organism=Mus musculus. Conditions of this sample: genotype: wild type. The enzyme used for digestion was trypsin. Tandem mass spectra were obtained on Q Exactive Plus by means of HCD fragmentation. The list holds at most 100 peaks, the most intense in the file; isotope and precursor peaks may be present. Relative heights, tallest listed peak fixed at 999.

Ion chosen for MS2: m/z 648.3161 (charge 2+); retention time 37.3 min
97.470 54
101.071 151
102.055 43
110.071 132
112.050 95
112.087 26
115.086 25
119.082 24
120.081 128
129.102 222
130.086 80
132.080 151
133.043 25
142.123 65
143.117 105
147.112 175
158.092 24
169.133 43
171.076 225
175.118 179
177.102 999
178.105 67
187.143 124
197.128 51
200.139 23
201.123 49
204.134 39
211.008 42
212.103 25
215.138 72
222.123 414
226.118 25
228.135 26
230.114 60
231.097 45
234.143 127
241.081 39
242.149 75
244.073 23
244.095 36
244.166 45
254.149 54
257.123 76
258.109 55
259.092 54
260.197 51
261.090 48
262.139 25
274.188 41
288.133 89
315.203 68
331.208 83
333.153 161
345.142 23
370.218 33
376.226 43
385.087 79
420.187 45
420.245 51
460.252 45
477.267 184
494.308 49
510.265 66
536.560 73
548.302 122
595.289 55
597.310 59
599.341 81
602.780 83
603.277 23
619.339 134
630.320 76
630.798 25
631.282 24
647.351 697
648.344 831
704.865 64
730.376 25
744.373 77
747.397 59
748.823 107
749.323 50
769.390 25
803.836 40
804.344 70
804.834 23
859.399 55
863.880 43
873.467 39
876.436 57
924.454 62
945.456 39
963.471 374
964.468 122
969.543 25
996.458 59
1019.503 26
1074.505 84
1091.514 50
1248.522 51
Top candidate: [+57.0215]-FQSEQAAGSVSK
Conf.: likely
Not ruled out: none
Measured neutral mass: 1294.618 Da
Annotation: immonium Q 101.07 | immonium E 102.06 | immonium F 120.08 | y1-H2O 129.10 | y1-NH3 130.09 | y1 147.11 | a1 177.10 | a1 13C 178.11 | y2 234.14 | y3-H2O 315.20 | b2 333.15 | b3 420.19 | y4 420.25 | y5 477.27 | y6 548.30 | y7 619.34 | y8-NH3 730.38 | y8 747.40 | y9 876.44 | y10-H2O 945.46 | y10 963.47 | y10 13C 964.47 | y11-NH3 1074.51